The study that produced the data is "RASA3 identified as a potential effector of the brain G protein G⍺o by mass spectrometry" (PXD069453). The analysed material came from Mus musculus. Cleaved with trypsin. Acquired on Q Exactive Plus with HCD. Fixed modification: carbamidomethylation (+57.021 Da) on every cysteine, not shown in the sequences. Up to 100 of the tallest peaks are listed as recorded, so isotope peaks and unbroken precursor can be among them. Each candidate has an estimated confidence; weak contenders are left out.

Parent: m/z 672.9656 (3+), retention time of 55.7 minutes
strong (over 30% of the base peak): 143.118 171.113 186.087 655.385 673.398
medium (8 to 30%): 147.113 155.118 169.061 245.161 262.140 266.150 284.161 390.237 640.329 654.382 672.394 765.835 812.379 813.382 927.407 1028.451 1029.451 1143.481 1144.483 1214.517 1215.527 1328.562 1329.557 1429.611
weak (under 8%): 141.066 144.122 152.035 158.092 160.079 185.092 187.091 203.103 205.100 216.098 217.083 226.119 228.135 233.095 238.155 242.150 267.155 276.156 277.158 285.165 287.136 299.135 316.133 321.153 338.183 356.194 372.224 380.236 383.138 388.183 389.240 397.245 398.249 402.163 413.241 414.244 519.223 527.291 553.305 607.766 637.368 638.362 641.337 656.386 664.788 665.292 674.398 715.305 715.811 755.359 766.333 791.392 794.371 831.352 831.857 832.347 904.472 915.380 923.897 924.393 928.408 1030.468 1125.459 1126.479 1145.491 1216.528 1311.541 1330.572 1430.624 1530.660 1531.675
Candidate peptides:
* GLGQMTTNADTDGDSYKDK (99%)
Elemental formula: C81H129N23O35S
Cleavages seen: 17 of 18
Residues the ladder does not order: G1-L2
Ions assigned: a2 143.12; a2 M+1 144.12; y1 147.11; int(GQ-CO) 158.09; b2 171.11; int(TT-H2O) 185.09; int(GQ) 186.09; int(GQ) M+1 187.09; int(TT) 203.10; int(MT-CO) 205.10; int(TN) 216.10; int(DT) 217.08; b3 228.14; int(MT) 233.10; y2 262.14; int(TNA) 287.14; b4-H2O 338.18; b4 356.19; y3-H2O 372.22; int(TTNA) 388.18; y3 390.24; int(TNAD) 402.16; y4 553.31; y11 2+ 607.77; y5 640.33; y5 M+1 641.34; y12 2+ 664.79; y12 2+ M+1 665.29; y13 2+ 715.31; y13 2+ M+1 715.81; y6 755.36; y14 2+ 765.84; y14 2+ M+1 766.33; y7-H2O 794.37; y7 812.38; y7 M+1 813.38; y15 2+ 831.35; y15 2+ M+1 831.86; y17-NH3 2+ 915.38; y17 2+ 923.90; y17 2+ M+1 924.39; y8 927.41; y8 M+1 928.41; y9 1028.45; y9 M+1 1029.45; y10-H2O 1125.46; y10 1143.48; y10 M+1 1144.48; y10 M+2 1145.49; y11 1214.52; y11 M+1 1215.53; y11 M+2 1216.53; y12-NH3 1311.54; y12 1328.56; y12 M+1 1329.56; y12 M+2 1330.57; y13 1429.61; y13 M+1 1430.62; y14 1530.66; y14 M+1 1531.68